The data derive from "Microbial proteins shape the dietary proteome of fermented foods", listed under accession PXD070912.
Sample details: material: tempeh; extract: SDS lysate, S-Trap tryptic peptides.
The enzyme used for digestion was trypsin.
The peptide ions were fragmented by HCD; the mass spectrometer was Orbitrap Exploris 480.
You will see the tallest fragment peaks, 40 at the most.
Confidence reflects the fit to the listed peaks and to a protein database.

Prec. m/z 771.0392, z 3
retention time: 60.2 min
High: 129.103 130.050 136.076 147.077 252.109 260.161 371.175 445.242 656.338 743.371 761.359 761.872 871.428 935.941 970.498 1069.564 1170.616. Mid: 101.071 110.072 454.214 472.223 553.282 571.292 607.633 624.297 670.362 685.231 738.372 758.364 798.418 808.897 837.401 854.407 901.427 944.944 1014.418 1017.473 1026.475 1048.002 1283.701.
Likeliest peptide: HNPPPSTGDRDLDITGQSYIQ (probable)
Elemental formula: C98H151N29O36; Precursor error: +3.5 ppm; Intensity explained: 33%; Bond coverage: 7 of 20; Order taken from the database: H1-N2, P3-I14, T15-G16
Peak assignments:
imm(Q): 101.071
imm(H): 110.072
y1-17: 130.050
imm(Y): 136.076
y1: 147.077
b2: 252.109
y2: 260.161
b14^2+: 758.364
b16^2+: 837.401
b17^2+: 901.427
b18-18^2+: 935.941
b18^2+: 944.944
b19-18^2+: 1017.473
b19^2+: 1026.475